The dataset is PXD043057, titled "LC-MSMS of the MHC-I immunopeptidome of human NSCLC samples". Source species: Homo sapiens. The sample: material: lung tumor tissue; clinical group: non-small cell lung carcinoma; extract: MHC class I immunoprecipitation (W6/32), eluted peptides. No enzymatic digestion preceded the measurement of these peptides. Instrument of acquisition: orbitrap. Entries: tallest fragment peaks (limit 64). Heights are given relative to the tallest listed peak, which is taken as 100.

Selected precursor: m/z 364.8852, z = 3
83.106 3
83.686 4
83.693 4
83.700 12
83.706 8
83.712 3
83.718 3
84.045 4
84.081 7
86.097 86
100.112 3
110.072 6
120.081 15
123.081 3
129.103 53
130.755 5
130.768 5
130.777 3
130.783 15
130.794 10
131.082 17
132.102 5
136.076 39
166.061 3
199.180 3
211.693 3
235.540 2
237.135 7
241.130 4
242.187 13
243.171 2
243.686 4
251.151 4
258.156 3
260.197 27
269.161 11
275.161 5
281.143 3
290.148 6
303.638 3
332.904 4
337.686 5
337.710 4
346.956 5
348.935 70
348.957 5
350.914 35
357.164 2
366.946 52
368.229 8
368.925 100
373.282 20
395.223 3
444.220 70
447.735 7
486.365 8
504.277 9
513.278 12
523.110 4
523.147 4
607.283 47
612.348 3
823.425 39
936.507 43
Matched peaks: 132.102 (y1); 260.197 (y2); 373.282 (y3); 486.365 (y4); 243.686 (y4++); 258.156 (b2); 444.220 (b4); 607.283 (b5); 242.187 (y2-H2O); 243.171 (y2-NH3); 241.130 (b2-NH3); 84.081 (immonium K-NH3); 86.097 (immonium L/I); 136.076 (immonium Y)
Ranked matches:
- TRADYLIKL (0.65)
- TRADYLLKL (0.35)
Precursor neutral mass: 1091.634 Da